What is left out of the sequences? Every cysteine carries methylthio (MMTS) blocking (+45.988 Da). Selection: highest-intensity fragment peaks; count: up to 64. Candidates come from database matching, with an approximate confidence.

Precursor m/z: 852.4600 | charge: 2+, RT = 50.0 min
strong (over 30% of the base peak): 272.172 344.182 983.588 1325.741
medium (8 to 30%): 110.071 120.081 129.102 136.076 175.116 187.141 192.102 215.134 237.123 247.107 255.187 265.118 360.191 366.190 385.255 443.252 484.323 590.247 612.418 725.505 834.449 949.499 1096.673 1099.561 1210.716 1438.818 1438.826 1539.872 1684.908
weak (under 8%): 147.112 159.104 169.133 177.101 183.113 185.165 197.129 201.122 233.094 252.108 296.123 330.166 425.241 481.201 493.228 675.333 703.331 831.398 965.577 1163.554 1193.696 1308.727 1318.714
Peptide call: YTLN[+0.9840]NIEEIKVIPR at M+1
Conf.: very likely
Mods: deamidation on N4; Chemical formula: C77H127N19O24; Cleavages seen: 11 of 13; Order not fixed by the main ion series: P13-R14
Peak annotations:
y8 983.588
y11 1325.741
y2 272.172
y10 1210.716
y5 612.418
Y immonium 136.076
y12 1438.826
b2 265.118
y6 725.505
y9 1096.673
y3 385.255
a2 237.123
y4 484.323
b2-H2O 247.107
y13 1539.872
b3-H2O 360.191
b5-NH3 590.247
y8-H2O 965.577
b4 493.228
y10-NH3 1193.696
b6-NH3 703.331
internal TLN[+0.9840] 330.166

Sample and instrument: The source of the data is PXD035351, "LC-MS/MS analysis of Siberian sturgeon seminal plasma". The analysed material came from Acipenser baerii. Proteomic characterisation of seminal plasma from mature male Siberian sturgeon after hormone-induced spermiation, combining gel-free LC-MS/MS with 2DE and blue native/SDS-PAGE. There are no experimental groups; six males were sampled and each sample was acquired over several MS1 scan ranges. The sample: material: seminal plasma; treatment: LH-RH injection. Protease: trypsin. The mass spectrometer was Orbitrap Exploris 480.